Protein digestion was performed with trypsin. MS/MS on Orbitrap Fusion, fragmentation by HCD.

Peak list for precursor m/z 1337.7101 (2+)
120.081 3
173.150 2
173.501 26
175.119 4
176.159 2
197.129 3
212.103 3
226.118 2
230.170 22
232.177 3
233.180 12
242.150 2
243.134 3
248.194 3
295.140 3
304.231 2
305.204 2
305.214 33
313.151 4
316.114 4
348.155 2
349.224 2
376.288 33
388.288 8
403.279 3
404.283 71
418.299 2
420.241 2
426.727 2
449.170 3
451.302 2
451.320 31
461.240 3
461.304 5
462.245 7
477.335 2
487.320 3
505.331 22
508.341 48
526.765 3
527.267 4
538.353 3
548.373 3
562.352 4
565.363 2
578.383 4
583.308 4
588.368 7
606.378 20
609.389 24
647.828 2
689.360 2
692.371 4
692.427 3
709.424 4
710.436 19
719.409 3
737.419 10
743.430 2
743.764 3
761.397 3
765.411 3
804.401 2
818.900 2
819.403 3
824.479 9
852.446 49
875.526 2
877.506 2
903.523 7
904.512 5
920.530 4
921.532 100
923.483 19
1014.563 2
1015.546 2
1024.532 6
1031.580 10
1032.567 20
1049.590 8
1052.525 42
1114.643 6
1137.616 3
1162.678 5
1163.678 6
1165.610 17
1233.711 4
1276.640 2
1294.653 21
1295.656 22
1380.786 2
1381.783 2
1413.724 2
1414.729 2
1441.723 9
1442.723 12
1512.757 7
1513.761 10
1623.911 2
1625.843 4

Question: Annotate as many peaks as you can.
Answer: {"y1": 451.320, "y2": 508.341, "y3": 609.389, "y4": 710.436, "y5": 824.479, "y6": 921.532, "y7": 1049.590, "y8": 1162.678, "y9": 1233.711, "y10": 1380.786, "b1": 404.283, "b2": 505.331, "b3": 606.378, "b4": 737.419, "b5": 852.446, "b6": 923.483, "b7": 1052.525, "b8": 1165.610, "b9": 1294.653, "b10": 1441.723, "b11": 1512.757, "b12": 1625.843, "y4-H2O": 692.427, "y6-H2O": 903.523, "y6-NH3": 904.512, "y7-H2O": 1031.580, "y7-NH3": 1032.567, "b2-H2O": 487.320, "b3-H2O": 588.368, "b4-H2O": 719.409, "b9-H2O": 1276.640, "a1": 376.288, "a2": 477.335, "a3": 578.383, "a4": 709.424, "a7": 1024.532, "a8": 1137.616, "a10": 1413.724, "internal PN": 212.103, "internal QP": 226.118, "internal IQ": 242.150, "internal EL": 243.134, "internal PNT-H2O": 295.140, "internal PNT": 313.151, "internal DAE": 316.114, "internal EFA": 348.155, "internal TTMD": 449.170, "internal LEFA": 461.240, "imm F": 120.081, "intact tag": 305.214, "y8 M+1": 1163.678, "b9 M+1": 1295.656, "y10 M+1": 1381.783, "a10 M+1": 1414.729, "b10 M+1": 1442.723, "b11 M+1": 1513.761}

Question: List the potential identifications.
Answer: [TMTpro]-VTTMDAELEFAIQPNTTGK[TMTpro]
Reliability: 99%

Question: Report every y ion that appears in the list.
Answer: y1, y2, y3, y4, y5, y6, y7, y8, y9 and y10.

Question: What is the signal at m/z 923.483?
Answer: Ion b6 is the peak at m/z 923.483: the first 6 residues (VTTMDA), charge 1+.